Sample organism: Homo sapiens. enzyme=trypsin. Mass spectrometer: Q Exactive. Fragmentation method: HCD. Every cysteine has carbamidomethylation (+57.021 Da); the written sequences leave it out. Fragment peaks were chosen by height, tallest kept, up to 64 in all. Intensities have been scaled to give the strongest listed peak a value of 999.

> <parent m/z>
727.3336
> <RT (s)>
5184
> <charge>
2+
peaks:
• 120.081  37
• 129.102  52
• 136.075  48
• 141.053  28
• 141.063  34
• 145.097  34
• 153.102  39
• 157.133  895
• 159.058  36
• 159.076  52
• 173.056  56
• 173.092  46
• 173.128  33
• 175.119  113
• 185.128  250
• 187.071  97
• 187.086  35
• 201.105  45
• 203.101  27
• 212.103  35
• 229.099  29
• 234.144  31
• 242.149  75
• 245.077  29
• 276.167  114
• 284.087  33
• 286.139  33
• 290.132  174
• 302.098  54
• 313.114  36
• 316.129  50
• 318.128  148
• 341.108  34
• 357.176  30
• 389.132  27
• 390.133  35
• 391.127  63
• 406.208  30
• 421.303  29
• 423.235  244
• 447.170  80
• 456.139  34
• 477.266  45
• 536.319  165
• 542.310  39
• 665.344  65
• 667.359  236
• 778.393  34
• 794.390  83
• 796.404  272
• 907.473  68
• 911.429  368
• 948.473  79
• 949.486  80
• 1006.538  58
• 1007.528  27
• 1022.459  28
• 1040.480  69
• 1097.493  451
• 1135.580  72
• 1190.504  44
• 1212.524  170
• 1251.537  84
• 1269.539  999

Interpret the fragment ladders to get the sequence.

A precursor at m/z 727.3336 with charge 2+ means a neutral mass of 1452.653 Da.

y ions: C-terminus first, starting mass water plus a proton (19.018):
y1 175.119: +156.101 = R
y2 276.167: +101.048 = T
y3 423.235: +147.068 = F
y4 536.319: +113.084 = L/I
y5 667.359: +131.040 = M
y6 796.404: +129.045 = E
y7 911.429: +115.025 = D
y8 1040.480: +129.051 = E
y9 1097.493: +57.013 = G
y10 1212.524: +115.031 = D
y11 1269.539: +57.015 = G
Delta (MH+ - last y): 184.12 = possibly A + L/I

b series read N-terminus first; origin at a proton (1.007):
b2 185.128: +184.121 = possibly A + L/I
b3 242.149: +57.021 = G
b4 357.176: +115.027 = D

The steps fix <gap 184.121>GDGEDEMLFTR, where a mass stands for residues that they leave open. Each L may be isoleucine.

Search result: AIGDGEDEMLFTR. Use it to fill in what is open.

184.121: AI, 184.121 by calculation
Whole peptide: calculated 1452.655 Da, measured 1452.653.

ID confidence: 99%
Matched peaks: 175.119 is y1, 276.167 is y2, 423.235 is y3, 536.319 is y4, 667.359 is y5, 796.404 is y6, 911.429 is y7, 1040.480 is y8, 1097.493 is y9, 1212.524 is y10, 1269.539 is y11, 185.128 is b2, 242.149 is b3, 357.176 is b4, 406.208 is y3-17, 778.393 is y6-18, 1022.459 is y8-18, 1251.537 is y11-18, 157.133 is a2, 159.076 is internal-GE-28, 173.056 is internal-GD, 187.071 is internal-GE, 245.077 is internal-ED, 284.087 is internal-DGE-18, 286.139 is internal-IGD, 302.098 is internal-DGE, 120.081 is imm(F)